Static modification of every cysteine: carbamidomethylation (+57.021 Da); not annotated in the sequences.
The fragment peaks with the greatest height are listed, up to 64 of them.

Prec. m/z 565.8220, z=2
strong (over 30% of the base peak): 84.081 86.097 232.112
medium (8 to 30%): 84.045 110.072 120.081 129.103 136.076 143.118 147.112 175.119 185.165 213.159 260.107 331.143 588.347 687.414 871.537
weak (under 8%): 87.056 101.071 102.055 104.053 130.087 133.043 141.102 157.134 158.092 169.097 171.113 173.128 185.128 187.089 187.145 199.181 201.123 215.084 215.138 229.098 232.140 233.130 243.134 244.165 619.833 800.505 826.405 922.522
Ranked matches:
- CVAIVASAALR	very high
Modifications: only the fixed ones | Molecular formula: C48H87N15O14S | Explained intensity: 54% | Observed mass: 1129.629 Da | Order taken from the database: C1-V2, A6-L10
Explained peaks:
immonium L/I	86.10
a1	133.04
int VA-CO	143.12
int AI-CO	157.13
y1-NH3	158.09
int VA	171.11
y1	175.12
int AI	185.13
int IV-CO	185.17
int IV	213.16
a2	232.11
b2	260.11
b3	331.14
y6	588.35
y7	687.41
y8	800.51
y9	871.54

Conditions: The sample was obtained from Arabidopsis thaliana. The sample: strain: Col-0; material: roots; treatment: naphthyl acetic acid; dose: 5 µM; time: 3 days after treatment (17 days growth); medium: 0.3x Murashige and Skoog, 1% sucrose, liquid; extract: anti-GFP co-immunoprecipitation of crosslinked microsomes. The proteins had been digested by trypsin. Tandem mass spectra were obtained on Q Exactive.